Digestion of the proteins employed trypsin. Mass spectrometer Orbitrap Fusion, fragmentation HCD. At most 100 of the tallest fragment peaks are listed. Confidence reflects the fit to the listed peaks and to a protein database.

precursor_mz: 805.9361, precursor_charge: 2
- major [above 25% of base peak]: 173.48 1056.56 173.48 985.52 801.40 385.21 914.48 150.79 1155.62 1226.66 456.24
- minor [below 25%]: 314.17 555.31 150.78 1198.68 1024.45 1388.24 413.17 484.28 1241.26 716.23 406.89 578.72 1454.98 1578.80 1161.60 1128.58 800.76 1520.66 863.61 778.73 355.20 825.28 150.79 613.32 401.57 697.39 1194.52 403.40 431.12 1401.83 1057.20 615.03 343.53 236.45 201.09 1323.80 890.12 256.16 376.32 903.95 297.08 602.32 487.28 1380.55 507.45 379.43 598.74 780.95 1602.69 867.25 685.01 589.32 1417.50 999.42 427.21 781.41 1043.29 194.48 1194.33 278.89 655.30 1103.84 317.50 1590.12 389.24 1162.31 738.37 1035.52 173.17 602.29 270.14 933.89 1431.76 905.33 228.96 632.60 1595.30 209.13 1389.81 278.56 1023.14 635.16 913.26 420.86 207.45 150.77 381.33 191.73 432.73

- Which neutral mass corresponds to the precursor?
  1609.858 Da, the result of (m/z minus 1.00728) times 2.

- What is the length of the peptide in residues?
  16 residues.

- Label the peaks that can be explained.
  389.24 [y3], 589.32 [y5], 801.40 [y7], 914.48 [y8], 985.52 [y9], 1056.56 [y10], 1155.62 [y11], 1226.66 [y12], 201.09 [b2], 314.17 [b3], 385.21 [b4], 456.24 [b5], 555.31 [b6], 697.39 [b8], 256.16 [int(LAA)], 413.17 [int(PDAE)], 655.30 [int(PDAELE)]

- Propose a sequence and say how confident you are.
  AELAAVAALPDAELEK (0.99)